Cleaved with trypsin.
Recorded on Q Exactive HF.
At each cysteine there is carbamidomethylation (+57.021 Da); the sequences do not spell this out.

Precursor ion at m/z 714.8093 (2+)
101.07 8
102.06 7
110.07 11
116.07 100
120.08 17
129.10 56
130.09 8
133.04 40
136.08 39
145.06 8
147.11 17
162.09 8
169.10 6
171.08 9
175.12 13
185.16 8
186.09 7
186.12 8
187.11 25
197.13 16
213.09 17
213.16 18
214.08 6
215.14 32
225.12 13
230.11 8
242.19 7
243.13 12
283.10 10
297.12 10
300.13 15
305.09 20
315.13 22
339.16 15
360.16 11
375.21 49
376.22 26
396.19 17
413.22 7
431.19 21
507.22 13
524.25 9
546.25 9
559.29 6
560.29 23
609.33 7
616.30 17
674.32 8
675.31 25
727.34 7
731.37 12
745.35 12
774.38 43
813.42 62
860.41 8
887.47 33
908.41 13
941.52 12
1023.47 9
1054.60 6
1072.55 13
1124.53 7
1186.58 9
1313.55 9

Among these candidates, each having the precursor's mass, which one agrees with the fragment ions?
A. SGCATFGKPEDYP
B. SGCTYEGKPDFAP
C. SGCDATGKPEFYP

Candidate B: SGCTYEGKPDFAP. Count of matched b and y ions: 5 for A, 10 for B and 5 for C.

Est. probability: 99%
Marked peaks: y1+ = 116.07, y2+ = 187.11, y5+ = 546.25, y7+ = 731.37, y8+ = 860.41, y9+ = 1023.47, y10+ = 1124.53, b2+ = 145.06, b3+ = 305.09, b12+ = 1313.55, y2-H2O+ = 169.10, y4-H2O+ = 431.19, int PDF = 360.16, immonium E = 102.06, immonium F = 120.08, immonium C(cam) = 133.04, immonium Y = 136.08
Probable co-eluting peptide: ELNGQIVDGQPMK, 2+, precursor 714.86. Ions: y1+ = 147.11, b2+ = 243.13, y3+ = 375.21, y5+ = 560.29, y6+ = 675.31, y7+ = 774.38, y8+ = 887.47, y10+ = 1072.55, y11+ = 1186.58